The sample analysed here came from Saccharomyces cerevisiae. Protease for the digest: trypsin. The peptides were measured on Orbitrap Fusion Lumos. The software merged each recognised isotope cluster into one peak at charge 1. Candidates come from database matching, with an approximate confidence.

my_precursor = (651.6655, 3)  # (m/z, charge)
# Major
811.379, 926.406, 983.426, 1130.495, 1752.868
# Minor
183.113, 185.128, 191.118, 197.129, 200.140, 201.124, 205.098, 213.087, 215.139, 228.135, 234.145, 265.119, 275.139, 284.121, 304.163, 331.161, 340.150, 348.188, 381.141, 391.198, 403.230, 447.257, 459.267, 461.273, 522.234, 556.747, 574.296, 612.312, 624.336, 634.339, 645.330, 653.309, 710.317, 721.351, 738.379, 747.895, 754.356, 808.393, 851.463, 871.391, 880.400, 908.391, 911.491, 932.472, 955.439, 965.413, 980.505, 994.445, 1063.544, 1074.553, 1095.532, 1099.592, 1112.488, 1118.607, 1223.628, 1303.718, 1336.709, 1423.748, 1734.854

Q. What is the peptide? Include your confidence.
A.
- TVEEASLKDEINYLNSK [0.99]

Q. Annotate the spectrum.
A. y2 = 234.145, y3 = 348.188, y4 = 461.273, y5 = 624.336, y6 = 738.379, y7 = 851.463, y8 = 980.505, y9 = 1095.532, y10 = 1223.628, y10^2 = 612.312, y11 = 1336.709, y12 = 1423.748, y13^2 = 747.895, y15 = 1752.868, b2 = 201.124, y3-NH3 = 331.161, y6-NH3 = 721.351, y15-H2O = 1734.854, b2-H2O = 183.113, internal-INY = 391.198